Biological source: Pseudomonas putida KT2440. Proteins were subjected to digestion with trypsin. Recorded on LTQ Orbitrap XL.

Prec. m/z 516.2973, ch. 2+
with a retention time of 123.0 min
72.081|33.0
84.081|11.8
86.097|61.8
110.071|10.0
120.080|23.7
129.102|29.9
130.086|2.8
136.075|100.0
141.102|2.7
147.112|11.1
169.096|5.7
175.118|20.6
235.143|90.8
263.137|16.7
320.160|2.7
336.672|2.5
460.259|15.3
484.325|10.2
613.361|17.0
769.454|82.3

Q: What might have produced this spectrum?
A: YVGVEVPLR
Match probability: 0.99
Next best: none

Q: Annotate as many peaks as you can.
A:
72.081 → immonium V
86.097 → immonium L/I
136.075 → immonium Y
175.118 → y1
235.143 → a2
263.137 → b2
320.160 → b3
484.325 → y4
613.361 → y5
769.454 → y7

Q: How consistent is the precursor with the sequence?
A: A theoretical m/z of 516.2978 puts the error at -1.0 ppm.

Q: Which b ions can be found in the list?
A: b2 and b3.